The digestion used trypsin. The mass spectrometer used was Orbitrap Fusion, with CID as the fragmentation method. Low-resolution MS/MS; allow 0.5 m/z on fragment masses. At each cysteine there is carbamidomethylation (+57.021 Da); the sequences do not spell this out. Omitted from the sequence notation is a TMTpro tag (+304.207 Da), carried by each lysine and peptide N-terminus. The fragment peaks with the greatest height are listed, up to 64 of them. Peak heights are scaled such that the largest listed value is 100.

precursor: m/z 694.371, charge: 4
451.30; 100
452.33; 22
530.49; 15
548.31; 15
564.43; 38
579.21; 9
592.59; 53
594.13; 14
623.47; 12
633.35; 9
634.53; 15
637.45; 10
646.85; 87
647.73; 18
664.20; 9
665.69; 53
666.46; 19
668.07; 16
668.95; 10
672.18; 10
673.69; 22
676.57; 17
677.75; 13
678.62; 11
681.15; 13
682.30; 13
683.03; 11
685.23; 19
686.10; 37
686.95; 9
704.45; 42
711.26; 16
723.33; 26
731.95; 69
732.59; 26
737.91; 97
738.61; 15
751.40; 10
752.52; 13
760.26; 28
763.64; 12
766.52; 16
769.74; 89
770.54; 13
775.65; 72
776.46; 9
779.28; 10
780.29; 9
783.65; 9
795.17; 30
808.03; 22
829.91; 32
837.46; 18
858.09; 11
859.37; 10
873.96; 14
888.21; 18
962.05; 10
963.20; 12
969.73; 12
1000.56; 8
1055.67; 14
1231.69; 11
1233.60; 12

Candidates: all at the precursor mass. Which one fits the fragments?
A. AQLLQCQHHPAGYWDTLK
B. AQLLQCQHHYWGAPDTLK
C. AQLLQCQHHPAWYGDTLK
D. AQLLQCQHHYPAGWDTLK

Option: C; peptide: AQLLQCQHHPAWYGDTLK.

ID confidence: 0.99
Marked peaks: y(1) 451.30, y(2) 564.43, y(5) 837.46, y(6) 1000.56, b(9)(2+) 711.26, b(11)(2+) 795.17, b(12)(2+) 888.21, b(12)(3+) 592.59, b(13)(2+) 969.73, b(13)(3+) 646.85, b(15)(2+) 1055.67, b(15)(3+) 704.45, b(16)(3+) 737.91, b(17)(3+) 775.65, y(3) or b(14)(3+) 665.69, y(1) isotope 452.33